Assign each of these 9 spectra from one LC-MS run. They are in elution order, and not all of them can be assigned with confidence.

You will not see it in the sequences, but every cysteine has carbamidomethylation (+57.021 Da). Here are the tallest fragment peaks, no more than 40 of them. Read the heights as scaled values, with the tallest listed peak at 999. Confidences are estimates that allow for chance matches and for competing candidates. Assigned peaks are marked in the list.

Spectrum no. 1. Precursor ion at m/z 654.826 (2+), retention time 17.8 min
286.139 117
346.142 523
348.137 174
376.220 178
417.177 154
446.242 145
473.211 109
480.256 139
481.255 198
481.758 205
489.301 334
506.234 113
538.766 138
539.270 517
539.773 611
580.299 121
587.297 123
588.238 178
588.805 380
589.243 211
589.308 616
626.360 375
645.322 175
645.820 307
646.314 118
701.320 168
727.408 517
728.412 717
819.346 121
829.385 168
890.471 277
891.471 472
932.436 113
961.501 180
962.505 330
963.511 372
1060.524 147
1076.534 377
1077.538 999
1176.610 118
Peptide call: unassigned
Seems to contain ions of: MVDAYTHIQTK, 2+, precursor 653.82. Ions: b3 346.142 | y3 376.220 | b4 417.177 | y4 489.301 | y5 626.360 | y6 727.408 | y7 890.471 | y9 1076.534

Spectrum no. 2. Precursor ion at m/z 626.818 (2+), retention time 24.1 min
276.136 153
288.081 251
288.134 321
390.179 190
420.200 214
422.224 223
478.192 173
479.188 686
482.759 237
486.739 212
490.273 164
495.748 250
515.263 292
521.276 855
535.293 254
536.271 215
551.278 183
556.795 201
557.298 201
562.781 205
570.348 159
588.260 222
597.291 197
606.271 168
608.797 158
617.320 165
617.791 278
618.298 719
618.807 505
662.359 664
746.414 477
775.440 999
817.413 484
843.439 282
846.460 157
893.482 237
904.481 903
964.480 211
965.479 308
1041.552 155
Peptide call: not identified

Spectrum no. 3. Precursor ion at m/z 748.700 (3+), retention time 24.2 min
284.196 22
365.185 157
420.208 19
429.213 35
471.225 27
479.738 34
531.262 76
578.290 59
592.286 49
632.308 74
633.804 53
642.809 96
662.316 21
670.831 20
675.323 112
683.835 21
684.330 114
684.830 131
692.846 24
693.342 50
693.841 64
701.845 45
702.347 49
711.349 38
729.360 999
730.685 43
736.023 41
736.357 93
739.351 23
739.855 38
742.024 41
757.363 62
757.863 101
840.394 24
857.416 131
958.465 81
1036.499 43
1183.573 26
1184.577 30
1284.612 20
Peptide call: no reliable match
Seems to contain ions of: GLIVHQGTDDFTTQPTGNAGGR, 3+, precursor 748.03. Ions: b3 284.196 | y6 531.262 | y7 632.308 | y8 729.360 | y9 857.416 | y10 958.465 | b10 1036.499 | b11 1183.573

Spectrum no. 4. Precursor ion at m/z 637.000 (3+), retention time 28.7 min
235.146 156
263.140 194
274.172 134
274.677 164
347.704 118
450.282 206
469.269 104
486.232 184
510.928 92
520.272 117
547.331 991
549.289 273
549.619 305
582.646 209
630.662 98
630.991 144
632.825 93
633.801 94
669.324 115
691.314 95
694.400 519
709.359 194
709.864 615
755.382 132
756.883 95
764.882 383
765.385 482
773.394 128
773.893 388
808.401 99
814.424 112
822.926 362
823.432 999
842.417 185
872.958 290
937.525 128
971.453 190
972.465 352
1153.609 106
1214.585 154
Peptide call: unidentified
Seems to contain ions of: YVVQHQSEIEFPFKR, 3+, precursor 636.33. Ions: b2 263.140 | y3 450.282 | y4 547.331 | y5 694.400 | b6 755.382 | b7 842.417 | b8 971.453

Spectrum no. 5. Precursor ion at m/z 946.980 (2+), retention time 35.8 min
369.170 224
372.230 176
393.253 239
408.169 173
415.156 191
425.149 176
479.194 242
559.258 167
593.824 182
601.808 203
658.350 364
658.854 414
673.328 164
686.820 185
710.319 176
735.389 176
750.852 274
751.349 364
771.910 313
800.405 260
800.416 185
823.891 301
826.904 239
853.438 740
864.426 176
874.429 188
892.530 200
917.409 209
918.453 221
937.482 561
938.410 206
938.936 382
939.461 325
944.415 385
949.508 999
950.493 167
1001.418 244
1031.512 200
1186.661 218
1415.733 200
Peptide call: unknown

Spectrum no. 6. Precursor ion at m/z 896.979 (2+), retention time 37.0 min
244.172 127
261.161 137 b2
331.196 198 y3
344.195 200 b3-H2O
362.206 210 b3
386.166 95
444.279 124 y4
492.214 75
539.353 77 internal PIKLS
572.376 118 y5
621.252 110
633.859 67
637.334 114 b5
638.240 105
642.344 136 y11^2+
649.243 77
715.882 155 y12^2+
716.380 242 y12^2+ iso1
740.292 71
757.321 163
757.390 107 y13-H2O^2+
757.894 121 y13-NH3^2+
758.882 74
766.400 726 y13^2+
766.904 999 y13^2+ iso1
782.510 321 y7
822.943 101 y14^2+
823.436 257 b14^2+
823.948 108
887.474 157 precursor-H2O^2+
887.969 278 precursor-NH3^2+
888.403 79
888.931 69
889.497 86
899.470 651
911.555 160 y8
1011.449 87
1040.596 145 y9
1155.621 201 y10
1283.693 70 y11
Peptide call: FLTFQDEEPIKLSPK selected as M+1 (90%)
Formula: C84H130N18O25

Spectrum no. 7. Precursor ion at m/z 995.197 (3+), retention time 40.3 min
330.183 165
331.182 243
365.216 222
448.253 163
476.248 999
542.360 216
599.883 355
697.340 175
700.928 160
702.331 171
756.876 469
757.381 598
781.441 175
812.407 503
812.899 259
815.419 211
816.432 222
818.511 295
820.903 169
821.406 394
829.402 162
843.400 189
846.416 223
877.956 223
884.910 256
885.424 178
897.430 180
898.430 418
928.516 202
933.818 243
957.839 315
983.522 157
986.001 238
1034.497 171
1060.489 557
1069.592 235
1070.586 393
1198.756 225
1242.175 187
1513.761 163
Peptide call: not identified

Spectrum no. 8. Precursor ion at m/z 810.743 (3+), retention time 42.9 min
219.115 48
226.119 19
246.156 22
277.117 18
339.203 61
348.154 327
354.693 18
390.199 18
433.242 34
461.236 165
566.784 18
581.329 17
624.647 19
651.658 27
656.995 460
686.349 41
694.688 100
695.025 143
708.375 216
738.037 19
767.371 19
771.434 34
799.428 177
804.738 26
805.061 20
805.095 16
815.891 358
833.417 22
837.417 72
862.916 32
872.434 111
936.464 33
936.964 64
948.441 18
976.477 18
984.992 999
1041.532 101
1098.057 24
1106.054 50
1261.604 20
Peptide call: not identified
Seems to contain ions of: AFELPQLPYAYDALEPHIDAR, 3+, precursor 810.41. Ions: y2 246.156 | b3 348.154 | b4 461.236 | b6 686.349 | y6 708.375 | y7 837.417

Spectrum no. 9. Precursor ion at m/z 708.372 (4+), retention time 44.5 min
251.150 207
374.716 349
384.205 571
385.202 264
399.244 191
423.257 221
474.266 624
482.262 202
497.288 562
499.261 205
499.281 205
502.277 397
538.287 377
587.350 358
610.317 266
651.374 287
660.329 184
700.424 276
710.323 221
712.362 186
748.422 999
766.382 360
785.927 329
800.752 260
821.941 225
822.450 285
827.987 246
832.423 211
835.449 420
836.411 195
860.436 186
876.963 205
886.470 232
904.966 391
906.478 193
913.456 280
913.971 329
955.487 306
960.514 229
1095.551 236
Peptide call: unidentified
Seems to contain ions of: FVHIPGDLDYILHFASPASPIDYLK, 4+, precursor 707.87. Ions: b3 384.205 | y3 423.257 | b4 497.288 | y4 538.287 | y5 651.374 | y6 748.422

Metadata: The sample under study is from Flavobacterium sp. F52. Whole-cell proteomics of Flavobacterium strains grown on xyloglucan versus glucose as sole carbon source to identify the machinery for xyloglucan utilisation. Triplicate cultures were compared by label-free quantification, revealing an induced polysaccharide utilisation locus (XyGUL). Recorded for this sample: strain: DSM2064 (UW101); material: whole cells; medium: minimal A medium with glucose. Digestion was done with trypsin. The mass spectrometer was Orbitrap Fusion.